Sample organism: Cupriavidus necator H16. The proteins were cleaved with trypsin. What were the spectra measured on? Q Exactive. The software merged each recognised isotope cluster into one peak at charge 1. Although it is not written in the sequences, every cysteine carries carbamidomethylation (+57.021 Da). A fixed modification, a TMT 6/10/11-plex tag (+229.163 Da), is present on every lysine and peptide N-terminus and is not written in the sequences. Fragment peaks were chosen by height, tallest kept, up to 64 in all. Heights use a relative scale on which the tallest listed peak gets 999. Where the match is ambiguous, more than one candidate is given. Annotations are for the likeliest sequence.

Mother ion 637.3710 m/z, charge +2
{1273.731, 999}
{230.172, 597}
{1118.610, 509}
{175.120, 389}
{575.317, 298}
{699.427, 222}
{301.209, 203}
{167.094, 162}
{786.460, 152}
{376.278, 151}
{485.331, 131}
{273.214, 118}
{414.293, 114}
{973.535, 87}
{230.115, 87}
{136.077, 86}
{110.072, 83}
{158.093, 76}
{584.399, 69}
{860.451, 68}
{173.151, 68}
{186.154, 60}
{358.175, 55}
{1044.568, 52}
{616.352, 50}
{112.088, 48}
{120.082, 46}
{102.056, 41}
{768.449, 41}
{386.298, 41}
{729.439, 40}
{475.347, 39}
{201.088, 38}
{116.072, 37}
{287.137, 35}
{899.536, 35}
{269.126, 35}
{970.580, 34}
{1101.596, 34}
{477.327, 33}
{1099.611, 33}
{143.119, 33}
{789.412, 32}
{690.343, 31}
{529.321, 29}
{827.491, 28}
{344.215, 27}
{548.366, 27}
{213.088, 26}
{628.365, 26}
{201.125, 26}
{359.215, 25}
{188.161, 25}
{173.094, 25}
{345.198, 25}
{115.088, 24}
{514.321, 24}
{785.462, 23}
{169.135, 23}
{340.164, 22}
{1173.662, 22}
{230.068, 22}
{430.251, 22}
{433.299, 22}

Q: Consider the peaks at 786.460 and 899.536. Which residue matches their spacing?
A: Gap of 113.076 observed, consistent with residue mass 113.084 for leucine or isoleucine (L/I).

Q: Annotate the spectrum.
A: y1 +R 175.120, y5 575.317, y6 +D 690.343, y7 +V 789.412, y8 +A 860.451, y9 +L 973.535, b1 +A 301.209, b2 +L 414.293, b3 +A 485.331, b4 +V 584.399, b5 +D 699.427, b6 +S 786.460, b7 +I 899.536, b8 +A 970.580, y1-NH3 158.093, y2-NH3 287.137, y3-NH3 358.175, b6-H2O 768.449, a1 273.214, a2 386.298, precursor-H2O 2+ 628.365, precursor 1273.731, immonium E 102.056, immonium R-NH3 112.088, cleaved tag 230.172

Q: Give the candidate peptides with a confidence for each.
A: ALAVDSIAER [99%]